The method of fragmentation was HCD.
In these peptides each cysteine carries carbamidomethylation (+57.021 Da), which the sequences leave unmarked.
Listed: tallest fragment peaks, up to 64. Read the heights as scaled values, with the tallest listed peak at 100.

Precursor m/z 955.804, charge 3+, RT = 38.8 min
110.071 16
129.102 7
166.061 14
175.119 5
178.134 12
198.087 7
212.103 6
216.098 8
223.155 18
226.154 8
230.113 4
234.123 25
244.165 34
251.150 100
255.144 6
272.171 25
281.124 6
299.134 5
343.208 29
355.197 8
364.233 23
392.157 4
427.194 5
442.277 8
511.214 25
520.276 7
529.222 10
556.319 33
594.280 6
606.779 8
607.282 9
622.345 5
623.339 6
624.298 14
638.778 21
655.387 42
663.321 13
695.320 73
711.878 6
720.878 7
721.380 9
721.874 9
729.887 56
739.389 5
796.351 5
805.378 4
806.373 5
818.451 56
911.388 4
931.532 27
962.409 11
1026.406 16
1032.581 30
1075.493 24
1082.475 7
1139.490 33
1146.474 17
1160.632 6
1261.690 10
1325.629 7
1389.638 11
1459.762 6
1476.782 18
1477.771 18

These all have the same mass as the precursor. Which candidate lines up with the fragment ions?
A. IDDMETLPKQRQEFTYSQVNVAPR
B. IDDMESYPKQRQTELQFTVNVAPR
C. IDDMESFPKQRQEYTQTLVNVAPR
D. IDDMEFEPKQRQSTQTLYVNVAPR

D

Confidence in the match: probable
Labelled peaks: 175.119: y1; 272.171: y2; 343.208: y3; 442.277: y4; 556.319: y5; 655.387: y6; 818.451: y7; 931.532: y8; 1032.581: y9; 1160.632: y10; 1261.690: y11; 1476.782: y13; 1389.638: b11; 695.320: b11²⁺; 255.144: y2-NH3; 622.345: y11-H2O²⁺; 1459.762: y13-NH3; 729.887: y13-H2O²⁺; 198.087: int QS-H2O; 212.103: int TQ-H2O; 216.098: int QS; 226.154: int PK; 230.113: int TQ; 355.197: int EPK